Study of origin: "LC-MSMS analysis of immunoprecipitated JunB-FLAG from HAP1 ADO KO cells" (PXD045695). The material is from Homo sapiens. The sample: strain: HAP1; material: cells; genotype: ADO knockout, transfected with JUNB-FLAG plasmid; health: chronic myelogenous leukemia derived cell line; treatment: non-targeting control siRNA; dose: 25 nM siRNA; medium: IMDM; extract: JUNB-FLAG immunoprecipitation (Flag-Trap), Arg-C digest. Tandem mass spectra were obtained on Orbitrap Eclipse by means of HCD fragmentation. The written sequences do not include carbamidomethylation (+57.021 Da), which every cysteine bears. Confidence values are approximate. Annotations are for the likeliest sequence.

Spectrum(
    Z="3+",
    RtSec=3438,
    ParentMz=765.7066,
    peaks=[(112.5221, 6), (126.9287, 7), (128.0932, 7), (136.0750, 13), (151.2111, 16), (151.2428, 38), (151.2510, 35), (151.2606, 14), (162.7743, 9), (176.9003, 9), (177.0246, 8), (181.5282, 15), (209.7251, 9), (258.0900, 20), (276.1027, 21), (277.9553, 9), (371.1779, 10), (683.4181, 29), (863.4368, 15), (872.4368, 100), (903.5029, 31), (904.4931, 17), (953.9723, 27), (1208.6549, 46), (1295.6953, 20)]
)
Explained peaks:
- y17++, 872.4368
- y12, 1208.6549
- y9, 903.5029
- y7, 683.4181
- y18++, 953.9723
- b3, 276.1027
- b3-H2O, 258.0900
- y13, 1295.6953
- y17-H2O++, 863.4368
- imm(Y), 136.0750
- b4-H2O, 371.1779
Peptide matches:
1. GMSIYPGYMSPHAGYPAGGLLR: high, 90%
Modifications: none
Elemental formula: C104H155N27O28S2
Calculated mass: 2294.0976 Da
Precursor mass error: +0.1 ppm
From protein: Helicase ARIP4 (RAD54L2, Q9Y4B4)
Protein's organism: Homo sapiens
Residues whose order the peaks leave open: G1-S3, P6-M9, P11-A13, G14-Y15, P16-R22